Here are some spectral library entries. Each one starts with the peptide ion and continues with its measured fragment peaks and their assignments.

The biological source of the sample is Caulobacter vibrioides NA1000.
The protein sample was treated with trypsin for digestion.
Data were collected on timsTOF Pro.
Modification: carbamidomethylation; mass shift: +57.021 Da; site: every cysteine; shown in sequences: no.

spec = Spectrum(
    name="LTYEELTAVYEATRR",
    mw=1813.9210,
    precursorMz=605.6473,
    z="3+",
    peaks={265.115: 5, 364.196: 3, 374.711: 3, 379.198: 3, 449.672: 3, 484.195: 3, 503.295: 3, 507.250: (3, "b4"), 535.245: 5, 576.235: 4, 599.985: 3, 607.286: 5, 642.329: 3, 645.844: (3, "y11-H2O²⁺"), 646.340: (3, "y11-NH3²⁺"), 673.378: 4, 691.386: 4, 730.326: 3, 739.370: 3, 748.412: 8, 753.387: 4, 779.392: 4, 787.447: 5, 824.378: 3, 851.424: (27, "y14²⁺"), 856.413: 6, 879.465: 4, 923.439: 3, 941.452: 5, 948.486: (5, "y8-NH3"), 1066.564: (12, "y9"), 1179.645: (20, "y10"), 1308.691: (49, "y11"), 1420.738: 9, 1437.731: (56, "y12"), 1599.663: 6, 1600.797: (100, "y13"), 1683.824: (13, "y14-H2O"), 1713.831: 6, 1812.916: 6}
)
Est. probability: 99%

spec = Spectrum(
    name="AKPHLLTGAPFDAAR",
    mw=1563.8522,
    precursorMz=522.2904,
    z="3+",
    peaks={235.119: (13, "int. PH"), 260.111: 7, 317.194: (11, "y3"), 343.720: 8, 395.748: 7, 404.554: 7, 406.255: 12, 411.261: 7, 431.272: 9, 432.221: (43, "y4"), 455.150: 7, 456.201: 6, 501.718: 7, 516.928: 8, 518.331: 12, 530.259: 8, 539.336: 9, 547.332: (16, "b5"), 579.286: (95, "y5"), 604.335: 9, 617.376: 9, 635.269: 7, 650.386: 16, 652.388: 15, 670.368: 8, 675.822: 7, 676.339: (100, "y6"), 676.345: 79, 683.365: (7, "y13²⁺"), 683.876: 11, 690.390: 31, 710.402: 9, 747.384: 18, 800.470: (9, "b8-H2O"), 804.397: (24, "y8"), 819.320: 6, 889.509: 31, 889.523: (40, "b9"), 905.442: (24, "y9"), 1047.457: 7}
)
Est. probability: 99%